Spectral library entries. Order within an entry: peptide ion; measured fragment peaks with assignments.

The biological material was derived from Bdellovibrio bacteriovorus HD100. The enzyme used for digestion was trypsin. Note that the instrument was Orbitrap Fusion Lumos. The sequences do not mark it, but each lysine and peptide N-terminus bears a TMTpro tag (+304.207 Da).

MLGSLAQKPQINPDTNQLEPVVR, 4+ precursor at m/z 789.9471
[
	(175.119 0.061) "y1"
	(198.123 0.033) "int(PQ-CO)"
	(213.087 0.040) "int(PD)"
	(226.118 0.202) "int(PQ)"
	(226.822 0.041)
	(230.170 0.036)
	(305.214 0.175) "whole tag"
	(314.134 0.034) "int(PDT)"
	(338.196 0.039)
	(339.203 0.080) "int(PQI)"
	(347.200 0.034)
	(388.288 0.280)
	(394.737 0.063)
	(403.742 0.042)
	(428.177 0.043) "int(NPDT)"
	(436.255 0.128) "b1"
	(439.260 0.034)
	(453.245 0.132) "int(PQIN)"
	(453.283 0.038) "y4-NH3"
	(461.304 0.039)
	(470.308 0.417) "y4"
	(479.962 0.035)
	(544.340 0.029)
	(549.339 0.079) "b2"
	(556.236 0.043) "int(PDTNQ)"
	(561.368 0.101) "int(QK)"
	(581.338 0.030) "y5-H2O"
	(589.363 0.026)
	(599.350 0.211) "y5"
	(606.359 0.080) "b3"
	(625.330 0.038) "y11-H2O++"
	(625.827 0.041) "y11-NH3++"
	(632.405 0.074) "int(AQK)"
	(634.336 0.069) "y11++"
	(675.382 0.169) "b4-H2O"
	(693.392 0.333) "b4"
	(705.443 0.192)
	(712.435 0.260) "y6"
	(718.939 0.066)
	(719.440 1.000) "b8++"
	(762.466 0.051)
	(806.476 0.176) "b5"
	(817.998 0.048)
	(831.996 0.174) "b10++"
	(840.492 0.109) "y7"
	(877.513 0.141) "b6"
	(888.539 0.102) "b11++"
	(937.518 0.024) "y8-NH3"
	(945.560 0.183) "b12++"
	(954.536 0.102) "y8"
	(1005.572 0.094) "b7"
	(1022.598 0.065)
	(1055.583 0.159) "y9"
	(1170.609 0.051) "y10"
	(1249.630 0.031)
	(1250.635 0.055) "y11-NH3"
	(1267.663 0.282) "y11"
	(1277.739 0.042)
	(1280.749 0.043)
	(1364.682 0.029) "y12-NH3"
	(1381.704 0.097) "y12"
	(1392.673 0.025)
	(1494.792 0.025) "y13"
	(1719.901 0.071) "y15"
]
Confidence: high, 99%

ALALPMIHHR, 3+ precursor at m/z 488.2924
[
	(110.071 0.086) "immonium H"
	(175.119 0.130) "y1"
	(201.105 0.088) "int(PM-CO)"
	(225.122 0.026) "y3++"
	(226.813 0.118)
	(226.830 0.129)
	(229.100 0.105) "int(PM)"
	(252.146 0.020)
	(275.125 0.043) "int(HH)"
	(281.664 0.025) "y4++"
	(294.217 0.023)
	(295.151 0.088) "y2-NH3"
	(305.214 0.077) "whole tag"
	(312.178 0.116) "y2"
	(342.184 0.032) "int(LPM)"
	(347.184 0.055) "y5++"
	(348.255 0.037) "a1"
	(375.249 0.071)
	(376.251 0.342) "b1"
	(382.191 0.036) "int(MIH)"
	(395.709 0.186) "y6++"
	(432.209 0.059) "y3-NH3"
	(449.236 0.291) "y3"
	(451.248 0.039)
	(451.321 0.077)
	(461.341 0.042) "a2"
	(479.243 0.054) "int(PMIH)"
	(508.340 0.026)
	(523.321 0.023)
	(532.378 0.088) "a3"
	(545.292 0.025) "y4-NH3"
	(559.368 0.027)
	(560.371 1.000) "b3"
	(562.320 0.283) "y4"
	(588.305 0.036)
	(616.301 0.033) "int(PMIHH)"
	(645.460 0.044) "a4"
	(653.427 0.022)
	(654.932 0.022)
	(655.431 0.034)
	(673.456 0.284) "b4"
	(676.338 0.023) "y5-NH3"
	(693.360 0.258) "y5"
	(745.321 0.033)
	(748.393 0.054)
	(773.386 0.073) "y6-NH3"
	(790.320 0.041)
	(790.412 0.769) "y6"
	(901.559 0.021)
	(903.504 0.028) "y7"
	(1127.473 0.018)
	(1155.832 0.020)
	(1483.856 0.019)
]
Confidence: high, 99%

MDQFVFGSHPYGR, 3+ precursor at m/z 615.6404
[
	(120.081 0.471) "immonium F"
	(159.091 0.194)
	(212.103 0.132)
	(226.813 0.109)
	(226.830 0.121)
	(230.170 0.042)
	(232.176 0.069)
	(261.123 0.037) "int(PY)"
	(269.124 0.041)
	(282.119 0.039) "int(GSH)"
	(283.139 0.049)
	(305.214 0.185) "whole tag"
	(311.135 0.038)
	(315.162 0.059) "y5++"
	(378.178 0.038) "y3-NH3"
	(388.288 0.166)
	(395.204 0.040) "y3"
	(424.251 0.089)
	(426.776 0.086)
	(429.188 0.054) "int(FGSH)"
	(436.254 0.130) "b1"
	(451.320 0.392)
	(460.722 0.086) "y8++"
	(475.229 0.089) "y4-NH3"
	(492.256 0.613) "y4"
	(492.295 0.057)
	(548.336 0.068)
	(549.306 0.097)
	(549.809 0.796)
	(551.281 0.291) "b2"
	(565.362 0.433)
	(568.307 0.155)
	(584.827 0.108)
	(585.327 1.000)
	(629.313 0.092) "y5"
	(636.399 0.192)
	(651.344 0.075) "a3"
	(664.369 0.438)
	(677.867 0.092)
	(678.367 0.671)
	(679.339 0.841) "b3"
	(716.339 0.092) "y6"
	(720.914 0.067)
	(734.908 0.184)
	(750.443 0.109)
	(769.421 0.081)
	(773.367 0.376) "y7"
	(778.425 0.073)
	(797.928 0.062)
	(798.414 0.158) "a4"
	(806.934 0.062)
	(825.406 0.037)
	(826.407 0.453) "b4"
	(897.480 0.046) "a5"
	(903.411 0.051) "y8-NH3"
	(920.434 0.625) "y8"
	(925.476 0.138) "b5"
	(937.481 0.035)
	(939.479 0.054)
	(1010.505 0.049)
	(1019.504 0.151) "y9"
	(1166.582 0.060) "y10"
	(1168.595 0.054)
	(1198.590 0.037) "b8-H2O"
]
Confidence: high, 99%